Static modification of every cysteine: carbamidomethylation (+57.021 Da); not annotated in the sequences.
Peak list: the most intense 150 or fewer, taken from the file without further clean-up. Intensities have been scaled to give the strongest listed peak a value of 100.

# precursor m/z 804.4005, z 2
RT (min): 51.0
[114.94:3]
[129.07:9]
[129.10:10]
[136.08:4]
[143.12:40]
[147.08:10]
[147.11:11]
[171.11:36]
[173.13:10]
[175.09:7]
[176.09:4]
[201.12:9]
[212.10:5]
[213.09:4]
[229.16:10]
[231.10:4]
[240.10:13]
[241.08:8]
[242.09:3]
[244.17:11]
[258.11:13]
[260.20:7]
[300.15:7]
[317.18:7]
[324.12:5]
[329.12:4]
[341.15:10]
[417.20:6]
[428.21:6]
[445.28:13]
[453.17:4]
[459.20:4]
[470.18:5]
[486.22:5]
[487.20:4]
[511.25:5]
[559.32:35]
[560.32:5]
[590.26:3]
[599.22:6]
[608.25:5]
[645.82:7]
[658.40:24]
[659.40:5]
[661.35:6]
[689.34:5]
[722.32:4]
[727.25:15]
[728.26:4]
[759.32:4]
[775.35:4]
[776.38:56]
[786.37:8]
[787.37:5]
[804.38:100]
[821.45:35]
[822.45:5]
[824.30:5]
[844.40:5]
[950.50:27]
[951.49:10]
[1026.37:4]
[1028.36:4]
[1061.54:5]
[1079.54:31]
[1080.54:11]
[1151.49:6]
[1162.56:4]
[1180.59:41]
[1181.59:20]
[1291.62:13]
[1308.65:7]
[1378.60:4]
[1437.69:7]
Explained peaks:
ion	m/z
y1	147.11
y2	260.20
y4	445.28
y5	559.32
y6	658.40
y7	821.45
y8	950.50
y9	1079.54
y10	1180.59
y11	1308.65
y12	1437.69
b2	171.11
b3	300.15
b4	428.21
y1-H2O	129.10
y9-H2O	1061.54
y11-NH3	1291.62
y11-H2O^2	645.82
a2	143.12
int(TE-H2O)	213.09
int(TE)	231.10
int(EQ-H2O)	240.10
int(EQ)	258.11
imm. Y	136.08
y5 iso1	560.32
y6 iso1	659.40
y7 iso1	822.45
y8 iso1	951.49
y9 iso1	1080.54
Potential peptides:
- AVEQTEEYVNGQLK [very strong, 99%]
Calculated mass: 1606.7839 Da
Error: +1.6 ppm
Intensity explained: 51%
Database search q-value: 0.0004
Organism: Danio rerio
Precursor neutral mass: 1606.786 Da
Order not shown by the fragments: A1-V2, G11-Q12

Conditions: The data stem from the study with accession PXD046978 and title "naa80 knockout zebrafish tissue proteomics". Organism: Danio rerio. The sample: material: gut; genotype: wild type. Proteolysis was carried out with trypsin. Fragmentation by HCD; spectra measured on Orbitrap Exploris 480.